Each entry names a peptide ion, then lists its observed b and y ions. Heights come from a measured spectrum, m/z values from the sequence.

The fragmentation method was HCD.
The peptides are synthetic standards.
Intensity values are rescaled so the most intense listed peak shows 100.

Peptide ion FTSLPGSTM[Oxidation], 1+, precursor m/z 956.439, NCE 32
166.053 7 y1
249.123 3 b2
267.101 8 y2
354.133 4 y3
411.154 2 y4
508.207 100 y5
621.291 4 y6

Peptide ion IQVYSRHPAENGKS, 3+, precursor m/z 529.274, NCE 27
106.050 12 y1
234.145 2 y2
242.150 32 b2
291.166 1 y3
341.218 5 b3
351.674 18 y7^2+
405.209 2 y4
442.741 6 b7^2+
526.785 2 b9^2+
534.252 2 y5
541.771 5 y10^2+
591.314 3 b5
605.289 2 y6
623.302 32 y11^2+
648.328 6 b11^2+
672.836 100 y12^2+
676.839 19 b12^2+
702.342 8 y7
736.866 28 y13^2+
740.886 5 b13^2+
747.415 2 b6
884.474 10 b7

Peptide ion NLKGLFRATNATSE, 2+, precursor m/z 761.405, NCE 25
148.060 6 y1
228.134 29 b2
235.092 23 y2
336.140 11 y3
356.229 9 b3
407.177 5 y4
413.251 10 b4
501.298 2 b9^2+
521.220 5 y5
526.335 13 b5
558.320 11 b10^2+
593.838 35 b11^2+
622.268 2 y6
644.362 82 b12^2+
647.841 100 y12^2+
673.403 4 b6
687.878 45 b13^2+
693.305 3 y7
704.383 14 y13^2+
829.504 6 b7
849.406 10 y8
900.541 5 b8
996.474 17 y9
1001.589 8 b9
1109.559 7 y10
1115.632 5 b10
1166.580 72 y11
1186.669 9 b11
1287.717 7 b12
1294.675 19 y12

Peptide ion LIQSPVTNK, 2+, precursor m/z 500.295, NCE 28
147.113 100 y1
227.175 39 b2
261.156 33 y2
387.211 9 y7^2+
443.753 30 y8^2+
645.357 20 y6
773.415 77 y7
853.478 48 b8
886.499 18 y8

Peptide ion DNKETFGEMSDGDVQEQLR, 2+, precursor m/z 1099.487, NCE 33
175.119 24 y1
230.077 8 b2
288.203 7 y2
358.172 18 b3
416.262 29 y3
487.215 61 b4
545.304 22 y4
570.237 16 b10^2+
588.262 33 b5
673.363 26 y5
735.331 20 b6
772.431 67 y6
792.352 3 b7
887.458 10 y7
921.395 13 b8
944.480 100 y8
984.952 31 y17^2+
1041.974 44 y18^2+
1052.435 8 b9
1059.506 35 y9
1139.467 3 b10
1146.539 72 y10
1254.494 11 b11
1277.579 69 y11
1406.622 20 y12
1426.543 8 b13
1463.643 90 y13
1610.712 30 y14
1711.759 25 y15
1840.802 4 y16

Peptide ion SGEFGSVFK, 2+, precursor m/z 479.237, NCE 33
145.061 63 b2
147.113 37 y1
274.103 40 b3
294.181 75 y2
342.689 5 y6^2+
393.250 14 y3
421.172 4 b4
480.282 17 y4
537.303 81 y5
684.372 100 y6
813.414 21 y7
870.436 23 y8

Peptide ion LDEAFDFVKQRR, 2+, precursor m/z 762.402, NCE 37
175.119 37 y1
229.118 40 b2
331.220 2 y2
358.161 21 b3
417.259 100 y6^2+
429.198 8 b4
459.279 3 y3
474.772 7 y7^2+
548.307 4 y8^2+
576.266 1 b5
583.825 22 y9^2+
587.374 7 y4
648.346 50 y10^2+
686.442 3 y5
691.293 3 b6
705.860 6 y11^2+
833.510 8 y6
948.537 4 y7
1095.606 2 y8
1166.643 2 y9
1349.685 3 b11

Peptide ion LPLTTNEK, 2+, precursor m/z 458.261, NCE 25
147.113 1 y1
211.144 11 b2
324.228 2 b3
353.193 1 y6^2+
401.719 100 y7^2+
491.246 3 y4
592.294 16 y5
705.378 21 y6
802.430 16 y7

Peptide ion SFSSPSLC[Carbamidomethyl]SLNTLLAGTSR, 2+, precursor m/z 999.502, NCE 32
175.119 6 y1
235.108 35 b2
262.151 8 y2
322.140 11 b3
363.199 5 y3
409.172 2 b4
420.220 42 y4
491.257 55 y5
506.225 4 b5
593.257 2 b6
604.341 42 y6
703.377 3 y13^2+
706.341 3 b7
717.425 22 y7
795.419 55 y15^2+
818.473 27 y8
838.935 5 y16^2+
866.371 1 b8
932.516 54 y9
1045.600 26 y10
1132.632 70 y11
1292.663 100 y12
1405.747 22 y13
1492.779 24 y14
1589.832 59 y15
1676.864 6 y16
1763.896 6 y17

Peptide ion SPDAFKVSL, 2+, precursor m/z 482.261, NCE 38
132.102 51 y1
185.092 100 b2
219.134 87 y2
300.119 68 b3
318.202 5 y3
371.156 35 b4
373.198 11 b7^2+
438.745 32 y8^2+
518.225 12 b5
593.366 26 y5
646.320 6 b6
664.403 20 y6
745.388 12 b7
779.430 35 y7

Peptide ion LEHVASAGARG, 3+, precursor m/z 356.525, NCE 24
180.603 5 y4^2+
216.122 7 y5^2+
232.140 3 y2
240.134 2 b4^2+
243.134 1 b2
259.638 4 y6^2+
275.653 4 b5^2+
303.178 11 y3
319.169 4 b6^2+
360.199 100 y4
380.193 26 b3
413.220 5 y9^2+
431.236 34 y5
477.741 10 y10^2+
479.261 12 b4
518.268 30 y6
550.298 10 b5
589.305 10 y7
637.330 10 b6
688.374 6 y8

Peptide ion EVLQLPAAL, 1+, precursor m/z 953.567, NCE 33
203.139 11 y2
229.118 37 b2
274.176 4 y3
342.202 46 b3
371.229 100 y4
470.261 71 b4
484.313 24 y5
583.345 29 b5

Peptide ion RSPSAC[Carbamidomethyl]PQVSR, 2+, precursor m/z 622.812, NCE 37
175.119 48 y1
244.140 21 b2
262.151 11 y2
330.150 8 b6^2+
428.225 3 b4
442.706 8 b8^2+
492.240 4 b9^2+
499.262 16 b5
501.245 17 y9^2+
535.756 7 b10^2+
544.761 3 y10^2+
586.331 23 y5
659.293 77 b6
746.361 12 y6
756.346 3 b7
817.398 15 y7
884.404 35 b8
904.431 17 y8
983.473 14 b9
1001.483 100 y9
1070.505 27 b10
1088.515 63 y10